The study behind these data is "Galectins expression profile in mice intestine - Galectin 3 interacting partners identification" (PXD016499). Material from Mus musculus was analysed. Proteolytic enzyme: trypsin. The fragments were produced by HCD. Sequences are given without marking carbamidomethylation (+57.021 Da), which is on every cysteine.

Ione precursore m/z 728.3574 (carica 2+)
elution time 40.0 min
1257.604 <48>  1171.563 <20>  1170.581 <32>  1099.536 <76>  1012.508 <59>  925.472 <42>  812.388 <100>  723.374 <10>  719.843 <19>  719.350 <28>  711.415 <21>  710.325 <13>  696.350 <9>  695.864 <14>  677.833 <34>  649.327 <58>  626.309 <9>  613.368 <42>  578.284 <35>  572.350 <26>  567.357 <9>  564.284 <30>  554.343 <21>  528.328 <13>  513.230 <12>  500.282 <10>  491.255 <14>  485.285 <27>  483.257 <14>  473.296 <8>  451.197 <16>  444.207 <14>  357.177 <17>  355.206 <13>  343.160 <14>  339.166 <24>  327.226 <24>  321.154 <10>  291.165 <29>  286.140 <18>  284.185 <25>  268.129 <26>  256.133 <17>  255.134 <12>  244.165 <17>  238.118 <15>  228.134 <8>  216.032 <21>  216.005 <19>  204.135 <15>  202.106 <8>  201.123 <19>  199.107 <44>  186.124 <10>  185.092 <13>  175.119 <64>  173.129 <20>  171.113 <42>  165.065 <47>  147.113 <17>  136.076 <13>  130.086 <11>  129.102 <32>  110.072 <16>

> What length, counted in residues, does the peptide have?
Length: 14 residues.

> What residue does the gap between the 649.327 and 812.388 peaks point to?
The peaks are 163.061 apart, matching tyrosine (Y) with residue mass 163.063.

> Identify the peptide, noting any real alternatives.
TPSASSLYASSTQR
Confidence: 99%
Runners-up: n/a

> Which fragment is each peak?
175.119 (y1), 491.255 (y4), 578.284 (y5), 649.327 (y6), 812.388 (y7), 925.472 (y8), 1012.508 (y9), 1099.536 (y10), 1170.581 (y11), 1257.604 (y12), 677.833 (y13^2+), 199.107 (b2), 286.140 (b3), 357.177 (b4), 444.207 (b5), 268.129 (b3-18), 339.166 (b4-18), 513.230 (b6-18), 626.309 (b7-18), 171.113 (a2), 719.350 (parent-18^2+), 719.843 (parent-17^2+), 173.129 (internal-SL-28), 185.092 (internal-PS), 201.123 (internal-SL), 343.160 (internal-PSAS), 136.076 (immonium Y)

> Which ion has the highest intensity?
For m/z 812.388, the assignment is y7: the last 7 residues (YASSTQR), charge 1+.

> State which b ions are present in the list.
b2, b3, b4 and b5.